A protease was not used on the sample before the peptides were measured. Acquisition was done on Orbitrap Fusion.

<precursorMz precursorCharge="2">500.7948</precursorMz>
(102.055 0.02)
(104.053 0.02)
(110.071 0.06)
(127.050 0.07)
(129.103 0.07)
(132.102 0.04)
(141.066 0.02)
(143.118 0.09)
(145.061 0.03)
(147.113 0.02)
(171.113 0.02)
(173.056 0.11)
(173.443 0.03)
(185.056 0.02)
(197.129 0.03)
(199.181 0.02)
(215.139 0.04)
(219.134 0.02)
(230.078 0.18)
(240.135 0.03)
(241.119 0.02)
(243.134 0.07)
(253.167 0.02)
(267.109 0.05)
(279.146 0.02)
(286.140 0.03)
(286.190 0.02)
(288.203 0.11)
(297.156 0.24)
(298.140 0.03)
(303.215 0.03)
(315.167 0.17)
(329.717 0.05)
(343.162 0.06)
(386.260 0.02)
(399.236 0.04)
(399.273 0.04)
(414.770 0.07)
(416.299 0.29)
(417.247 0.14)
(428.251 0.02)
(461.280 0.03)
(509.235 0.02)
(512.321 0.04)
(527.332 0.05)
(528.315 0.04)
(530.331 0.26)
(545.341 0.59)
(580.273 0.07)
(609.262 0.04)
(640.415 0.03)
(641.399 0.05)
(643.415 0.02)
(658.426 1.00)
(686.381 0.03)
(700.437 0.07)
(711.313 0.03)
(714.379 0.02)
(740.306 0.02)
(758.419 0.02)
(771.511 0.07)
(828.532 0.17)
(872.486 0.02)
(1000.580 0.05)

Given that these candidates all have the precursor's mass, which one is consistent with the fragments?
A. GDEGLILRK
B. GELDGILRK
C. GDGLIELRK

Answer: C, GDGLIELRK.

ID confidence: 0.99
Fragment ions:
y_1 +K	147.113
y_2 +R	303.215
y_3 +L	416.299
y_4 +E	545.341
y_5 +I	658.426
y_5^2	329.717
y_6 +L	771.511
y_6^2	386.260
y_7 +G	828.532
y_7^2	414.770
b_2 +GD	173.056
b_3 +G	230.078
b_4 +L	343.162
y_1-H2O	129.103
y_2-NH3	286.190
y_3-NH3	399.273
y_4-H2O	527.332
y_4-NH3	528.315
y_5-H2O	640.415
y_5-NH3	641.399
a_2	145.061
a_4	315.167
parent	1000.580
int(GL-CO)	143.118
int(GL)	171.113
int(IE-CO)	215.139
int(IE)	243.134
int(DGL)	286.140
int(ELR)	399.236
int(IELR)	512.321
E immonium	102.055